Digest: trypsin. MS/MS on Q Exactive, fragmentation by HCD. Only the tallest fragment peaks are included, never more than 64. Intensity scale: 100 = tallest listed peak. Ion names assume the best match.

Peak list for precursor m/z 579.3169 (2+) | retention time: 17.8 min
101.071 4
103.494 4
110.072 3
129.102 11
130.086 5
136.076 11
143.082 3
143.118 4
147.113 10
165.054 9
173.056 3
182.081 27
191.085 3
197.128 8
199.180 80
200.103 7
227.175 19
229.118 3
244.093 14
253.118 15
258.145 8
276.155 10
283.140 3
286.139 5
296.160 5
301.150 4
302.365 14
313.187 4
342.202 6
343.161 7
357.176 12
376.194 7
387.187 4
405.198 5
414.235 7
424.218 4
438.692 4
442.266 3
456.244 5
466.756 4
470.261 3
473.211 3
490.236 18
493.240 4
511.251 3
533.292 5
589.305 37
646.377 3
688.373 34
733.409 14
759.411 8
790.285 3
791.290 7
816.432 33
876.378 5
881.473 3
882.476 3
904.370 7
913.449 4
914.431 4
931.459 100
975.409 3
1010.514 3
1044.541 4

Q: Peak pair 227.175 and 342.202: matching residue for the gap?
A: With a residue mass of 115.027, aspartate (D) matches the gap of 115.027.

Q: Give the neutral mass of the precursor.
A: The value is 1156.619 Da, the product of (m/z − 1.00728) and 2.

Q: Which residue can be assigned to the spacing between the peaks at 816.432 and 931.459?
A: The difference is 115.027, which corresponds to aspartate (D), residue mass 115.027.

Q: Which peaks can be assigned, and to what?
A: 376.194 is y4, 490.236 is y5 +N, 589.305 is y6 +V, 688.373 is y7 +V, 759.411 is y8 +A, 816.432 is y9 +G, 931.459 is y10 +D, 1044.541 is y11 +I, 227.175 is b2 +LI, 342.202 is b3 +D, 470.261 is b5 +GA, 473.211 is y5-NH3, 913.449 is y10-H2O, 914.431 is y10-NH3, 199.180 is a2, 442.266 is a5, 173.056 is int. DG, 229.118 is int. ID, 244.093 is int. DGA, 286.139 is int. IDG, 313.187 is int. VVN, 343.161 is int. DGAV, 357.176 is int. IDGA

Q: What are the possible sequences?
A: {"LIDGAVVNGSGR": "almost certain"}

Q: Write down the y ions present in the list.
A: y4, y5, y6, y7, y8, y9, y10 and y11.

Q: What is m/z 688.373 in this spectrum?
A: For m/z 688.373, the assignment is y7: the last 7 residues (VVNGSGR), charge 1+.

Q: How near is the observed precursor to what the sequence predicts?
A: m/z (calc) = 579.3173; error = -0.7 ppm.